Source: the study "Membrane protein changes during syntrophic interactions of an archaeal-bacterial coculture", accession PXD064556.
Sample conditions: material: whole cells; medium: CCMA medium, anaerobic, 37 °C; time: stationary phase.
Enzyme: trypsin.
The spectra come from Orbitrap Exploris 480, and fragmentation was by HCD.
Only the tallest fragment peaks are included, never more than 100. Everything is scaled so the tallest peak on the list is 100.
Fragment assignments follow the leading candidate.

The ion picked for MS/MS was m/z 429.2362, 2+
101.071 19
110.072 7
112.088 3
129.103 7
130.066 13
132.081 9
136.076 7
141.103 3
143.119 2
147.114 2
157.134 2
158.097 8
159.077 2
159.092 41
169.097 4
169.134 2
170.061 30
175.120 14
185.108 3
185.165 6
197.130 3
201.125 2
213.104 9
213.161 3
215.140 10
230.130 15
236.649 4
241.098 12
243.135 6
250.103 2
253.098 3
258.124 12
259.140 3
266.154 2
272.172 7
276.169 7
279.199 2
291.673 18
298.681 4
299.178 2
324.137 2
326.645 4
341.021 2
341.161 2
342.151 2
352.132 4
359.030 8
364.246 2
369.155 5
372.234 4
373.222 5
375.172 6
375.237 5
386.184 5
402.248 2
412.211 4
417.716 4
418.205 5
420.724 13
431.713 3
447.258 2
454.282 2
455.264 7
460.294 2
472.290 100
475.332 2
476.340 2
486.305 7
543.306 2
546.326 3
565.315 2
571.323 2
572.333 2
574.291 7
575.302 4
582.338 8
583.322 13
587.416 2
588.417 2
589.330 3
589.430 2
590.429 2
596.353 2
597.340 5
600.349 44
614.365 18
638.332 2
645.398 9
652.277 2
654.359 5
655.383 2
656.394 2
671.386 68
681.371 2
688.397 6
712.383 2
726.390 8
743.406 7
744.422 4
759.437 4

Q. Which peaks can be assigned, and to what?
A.
175.120 → y_1 +R
276.169 → y_2 +T
375.237 → y_3 +V
472.290 → y_4 +P
236.649 → y_4++
600.349 → y_5 +Q
671.386 → y_6 +A
258.124 → b_2 +WA
386.184 → b_3 +Q
259.140 → y_2-NH3
454.282 → y_4-H2O
455.264 → y_4-NH3
582.338 → y_5-H2O
583.322 → y_5-NH3
291.673 → y_5-H2O++
654.359 → y_6-NH3
369.155 → b_3-NH3
230.130 → a_2
420.724 → precursor-NH3++
169.134 → internal PV-CO
197.130 → internal PV
201.125 → internal VT
101.071 → Q immonium
112.088 → R-NH3 immonium
159.092 → W immonium

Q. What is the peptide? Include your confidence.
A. WAQPVTR
Est. probability: 0.99
Likely also present: LEQLTPR, 2+, precursor 428.75. Ions: b_2 243.135, y_2 272.172, y_3 373.222, y_4 486.305, y_5 614.365, y_6 743.406